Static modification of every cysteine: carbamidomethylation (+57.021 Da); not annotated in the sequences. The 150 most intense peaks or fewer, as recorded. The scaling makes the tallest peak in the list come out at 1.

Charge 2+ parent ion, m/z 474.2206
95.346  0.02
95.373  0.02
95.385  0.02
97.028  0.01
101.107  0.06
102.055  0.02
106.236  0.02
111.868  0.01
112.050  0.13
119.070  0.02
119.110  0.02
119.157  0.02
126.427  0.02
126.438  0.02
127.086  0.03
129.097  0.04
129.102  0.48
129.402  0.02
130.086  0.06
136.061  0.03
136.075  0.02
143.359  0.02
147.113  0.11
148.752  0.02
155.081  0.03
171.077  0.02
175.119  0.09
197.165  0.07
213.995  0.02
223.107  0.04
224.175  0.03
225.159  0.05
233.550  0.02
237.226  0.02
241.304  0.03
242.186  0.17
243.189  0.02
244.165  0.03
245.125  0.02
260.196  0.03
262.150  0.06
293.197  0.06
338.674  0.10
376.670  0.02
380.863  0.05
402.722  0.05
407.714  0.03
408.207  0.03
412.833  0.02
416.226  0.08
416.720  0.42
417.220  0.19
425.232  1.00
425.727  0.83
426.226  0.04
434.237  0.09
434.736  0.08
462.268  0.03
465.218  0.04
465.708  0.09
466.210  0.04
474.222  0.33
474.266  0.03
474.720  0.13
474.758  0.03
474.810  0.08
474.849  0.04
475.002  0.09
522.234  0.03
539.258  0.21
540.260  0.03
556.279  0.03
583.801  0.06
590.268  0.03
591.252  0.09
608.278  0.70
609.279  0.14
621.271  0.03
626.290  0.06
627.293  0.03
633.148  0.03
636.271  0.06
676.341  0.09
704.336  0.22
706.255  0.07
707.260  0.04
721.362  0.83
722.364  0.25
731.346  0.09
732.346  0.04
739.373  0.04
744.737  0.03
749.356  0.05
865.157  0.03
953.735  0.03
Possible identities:
  KLS[Phospho]NYSR [99%]
Modified residues: phosphorylation on S3 | Elemental formula: C37H63N12O15P | Calculated monoisotopic mass: 946.4273 Da | Measured neutral mass: 946.427 Da | Residues whose order the peaks leave open: K1-L2, N4-Y5
Interpreted peaks:
101.107	a1
136.075	imm. Y
175.119	y1
224.175	b2-18
225.159	b2-17
242.186	b2
243.189	b2 13C
245.125	y2-17
262.150	y2
425.232	precursor-98^2
425.727	precursor-98^2 13C
426.226	precursor-98^2 13C2
465.218	precursor-18^2
465.708	precursor-17^2
466.210	precursor-17^2 13C
474.222	precursor^2
474.720	precursor^2 13C
522.234	y4-17
539.258	y4
540.260	y4 13C
608.278	y5-98
609.279	y5-98 13C
706.255	y5
707.260	y5 13C
721.362	y6-98
722.364	y6-98 13C

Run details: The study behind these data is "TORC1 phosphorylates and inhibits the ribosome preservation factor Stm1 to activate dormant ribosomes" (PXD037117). The study covers Saccharomyces cerevisiae and Homo sapiens. The sample: extract: phosphopeptides (Fe(III)-IMAC enrichment). MS used: Orbitrap Fusion Lumos.